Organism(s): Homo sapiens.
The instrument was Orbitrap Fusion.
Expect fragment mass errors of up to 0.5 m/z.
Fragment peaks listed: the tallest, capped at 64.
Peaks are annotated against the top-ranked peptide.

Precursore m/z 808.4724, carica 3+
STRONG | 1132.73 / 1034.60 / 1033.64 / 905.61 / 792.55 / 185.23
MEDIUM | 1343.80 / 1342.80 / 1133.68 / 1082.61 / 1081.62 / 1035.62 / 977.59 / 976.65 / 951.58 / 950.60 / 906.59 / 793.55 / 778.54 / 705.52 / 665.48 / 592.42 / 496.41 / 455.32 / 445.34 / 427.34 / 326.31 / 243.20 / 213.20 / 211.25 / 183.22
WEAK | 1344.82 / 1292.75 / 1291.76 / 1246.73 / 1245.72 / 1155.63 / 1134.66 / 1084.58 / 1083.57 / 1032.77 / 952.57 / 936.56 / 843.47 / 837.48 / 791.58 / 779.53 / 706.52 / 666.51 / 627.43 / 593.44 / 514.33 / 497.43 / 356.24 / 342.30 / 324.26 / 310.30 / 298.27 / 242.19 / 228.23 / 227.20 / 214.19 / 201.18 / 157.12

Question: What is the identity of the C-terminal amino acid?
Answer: R, that is, arginine.

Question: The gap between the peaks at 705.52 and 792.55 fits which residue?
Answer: Observed difference: 87.03. Matching residue: serine (S). Residue mass: 87.03.

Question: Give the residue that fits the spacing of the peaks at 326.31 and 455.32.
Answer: The match is glutamate (E): gap 129.01, residue mass 129.04.

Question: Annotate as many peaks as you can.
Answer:
185.23 y1 or a2
213.20 b2
228.23 b4^2
326.31 b3
427.34 y3-H2O or a4
445.34 y3
455.32 b4
592.42 y4
593.44 y4 iso1
665.48 b6
666.51 b6 iso1
705.52 y5
706.52 y5 iso1
778.54 b7
779.53 b7 iso1
792.55 y6
793.55 y6 iso1
905.61 y7
906.59 y7 iso1
936.56 y17^2
950.60 b9
951.58 b9 iso1
976.65 y8
977.59 y8 iso1
1033.64 y9
1034.60 y9 iso1
1081.62 b10
1082.61 b10 iso1
1132.73 y10
1133.68 y10 iso1
1245.72 y11
1246.73 y11 iso1
1291.76 b12
1292.75 b12 iso1
1342.80 y12
1343.80 y12 iso1

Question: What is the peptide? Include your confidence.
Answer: {"VILEPLIGDMPLVGALSIFFLR[Label:13C(6)15N(4)]": "almost certain, 99%"}

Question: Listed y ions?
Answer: y3, y4, y5, y6, y7, y8, y9, y10, y11, y12 and y17.

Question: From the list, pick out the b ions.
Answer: b2, b3, b4, b6, b7, b9, b10 and b12.

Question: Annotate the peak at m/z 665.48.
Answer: The signal at m/z 665.48 corresponds to b6, namely the first 6 residues (VILEPL), charge 1+.